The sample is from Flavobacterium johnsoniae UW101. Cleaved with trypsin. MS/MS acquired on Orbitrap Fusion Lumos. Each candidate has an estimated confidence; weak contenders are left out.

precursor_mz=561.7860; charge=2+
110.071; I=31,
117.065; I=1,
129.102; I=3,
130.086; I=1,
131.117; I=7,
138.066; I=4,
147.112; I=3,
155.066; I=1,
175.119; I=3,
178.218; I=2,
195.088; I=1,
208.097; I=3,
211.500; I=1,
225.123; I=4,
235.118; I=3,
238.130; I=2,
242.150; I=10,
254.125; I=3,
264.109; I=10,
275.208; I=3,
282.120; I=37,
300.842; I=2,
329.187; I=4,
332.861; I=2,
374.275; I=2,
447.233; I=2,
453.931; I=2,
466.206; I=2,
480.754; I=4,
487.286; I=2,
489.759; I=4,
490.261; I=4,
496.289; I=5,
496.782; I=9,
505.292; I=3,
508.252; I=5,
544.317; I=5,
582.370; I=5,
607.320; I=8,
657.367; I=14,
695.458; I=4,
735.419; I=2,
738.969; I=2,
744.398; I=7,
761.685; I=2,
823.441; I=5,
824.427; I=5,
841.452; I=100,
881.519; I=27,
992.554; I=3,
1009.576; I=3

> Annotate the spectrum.
175.119	y1 +R
447.233	y4 +SAN
657.367	y6 +PL
329.187	y6++
744.398	y7 +S
841.452	y8 +P
489.759	y9++ +H
282.120	b3 +SGH
466.206	b5 +PS
823.441	y8-H2O
824.427	y8-NH3
480.754	y9-H2O++
264.109	b3-H2O
117.065	a2
254.125	a3
195.088	internal GH
235.118	internal HP
110.071	imm H
490.261	y9++ isotope

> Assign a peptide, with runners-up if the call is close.
SGHPSPLSANR, 99%
Further peaks fit a co-eluting peptide: LQGEIAHVKK (2+, m/z 561.83): y1 147.112, b2 242.150, y2 275.208, y3 374.275, y5 582.370, y6 695.458, y8 881.519, y9 1009.576